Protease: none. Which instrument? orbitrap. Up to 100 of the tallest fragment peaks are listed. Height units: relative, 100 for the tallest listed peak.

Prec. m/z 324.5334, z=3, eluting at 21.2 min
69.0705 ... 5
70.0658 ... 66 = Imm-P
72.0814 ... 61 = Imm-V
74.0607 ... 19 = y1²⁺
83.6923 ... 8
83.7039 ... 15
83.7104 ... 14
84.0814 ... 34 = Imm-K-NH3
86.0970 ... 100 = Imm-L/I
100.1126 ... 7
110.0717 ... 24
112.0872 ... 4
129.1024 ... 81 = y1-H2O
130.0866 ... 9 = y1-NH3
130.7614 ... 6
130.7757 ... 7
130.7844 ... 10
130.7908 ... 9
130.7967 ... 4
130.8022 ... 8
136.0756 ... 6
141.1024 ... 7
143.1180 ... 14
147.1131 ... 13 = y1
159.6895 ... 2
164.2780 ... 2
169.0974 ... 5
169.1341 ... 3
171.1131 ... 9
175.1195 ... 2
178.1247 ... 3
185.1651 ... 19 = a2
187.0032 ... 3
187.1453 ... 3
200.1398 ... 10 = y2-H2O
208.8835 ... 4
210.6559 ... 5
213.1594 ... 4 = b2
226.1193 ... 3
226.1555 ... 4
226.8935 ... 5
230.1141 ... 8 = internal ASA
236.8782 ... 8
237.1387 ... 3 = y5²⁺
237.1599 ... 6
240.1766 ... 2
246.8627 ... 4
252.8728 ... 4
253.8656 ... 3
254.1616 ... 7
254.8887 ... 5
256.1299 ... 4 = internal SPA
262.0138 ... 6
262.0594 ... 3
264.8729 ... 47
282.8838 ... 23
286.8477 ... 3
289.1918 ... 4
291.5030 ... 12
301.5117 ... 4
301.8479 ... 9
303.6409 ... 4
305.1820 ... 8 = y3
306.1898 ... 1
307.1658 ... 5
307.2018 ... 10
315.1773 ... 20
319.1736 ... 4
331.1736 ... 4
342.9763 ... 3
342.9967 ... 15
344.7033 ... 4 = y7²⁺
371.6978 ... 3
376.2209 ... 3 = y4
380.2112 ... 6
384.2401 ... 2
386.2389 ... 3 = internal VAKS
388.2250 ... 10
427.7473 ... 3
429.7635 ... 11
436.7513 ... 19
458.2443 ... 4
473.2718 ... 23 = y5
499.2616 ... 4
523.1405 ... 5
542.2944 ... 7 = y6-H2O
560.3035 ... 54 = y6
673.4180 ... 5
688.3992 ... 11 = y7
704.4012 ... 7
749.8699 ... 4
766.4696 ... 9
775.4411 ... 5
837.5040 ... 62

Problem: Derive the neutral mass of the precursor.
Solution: 970.578 Da, calculated as (m/z − 1.00728) × 3.

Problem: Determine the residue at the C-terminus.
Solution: Lysine, K.

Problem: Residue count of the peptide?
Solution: The peptide has 10 residues.

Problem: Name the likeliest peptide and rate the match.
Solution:
1) IVAKSPASAK [confident]